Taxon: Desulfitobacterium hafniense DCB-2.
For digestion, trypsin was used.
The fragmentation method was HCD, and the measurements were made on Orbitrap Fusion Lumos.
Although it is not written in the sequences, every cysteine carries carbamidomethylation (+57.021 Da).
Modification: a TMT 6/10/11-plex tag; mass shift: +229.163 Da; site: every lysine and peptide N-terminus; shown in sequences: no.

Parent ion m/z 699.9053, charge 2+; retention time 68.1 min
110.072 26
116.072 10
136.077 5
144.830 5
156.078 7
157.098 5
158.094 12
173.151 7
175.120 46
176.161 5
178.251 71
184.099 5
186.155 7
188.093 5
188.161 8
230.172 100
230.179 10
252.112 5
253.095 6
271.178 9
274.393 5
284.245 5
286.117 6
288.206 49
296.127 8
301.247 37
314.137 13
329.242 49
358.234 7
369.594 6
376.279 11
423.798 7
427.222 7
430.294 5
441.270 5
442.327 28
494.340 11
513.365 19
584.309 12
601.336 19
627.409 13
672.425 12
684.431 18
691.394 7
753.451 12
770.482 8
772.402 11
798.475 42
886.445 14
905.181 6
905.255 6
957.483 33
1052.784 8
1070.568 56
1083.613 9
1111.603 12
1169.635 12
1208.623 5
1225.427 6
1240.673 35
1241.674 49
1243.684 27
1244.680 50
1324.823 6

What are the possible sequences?
VIANGNPSEIR (firm)

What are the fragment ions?
| m/z | ion |
|---|---|
| 175.120 | y1 |
| 288.206 | y2 |
| 601.336 | y5 |
| 772.402 | y7 |
| 886.445 | y8 |
| 957.483 | y9 |
| 1070.568 | y10 |
| 329.242 | b1 |
| 442.327 | b2 |
| 513.365 | b3 |
| 627.409 | b4 |
| 684.431 | b5 |
| 798.475 | b6 |
| 1111.603 | b9 |
| 158.094 | y1-NH3 |
| 271.178 | y2-NH3 |
| 584.309 | y5-NH3 |
| 301.247 | a1 |
| 770.482 | a6 |
| 1083.613 | a9 |
| 691.394 | prec-NH3^2 |
| 286.117 | internal-NGN |
| 296.127 | internal-PSE-H2O |
| 314.137 | internal-PSE |
| 427.222 | internal-PSEI |
| 230.172 | whole tag |

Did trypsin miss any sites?
No.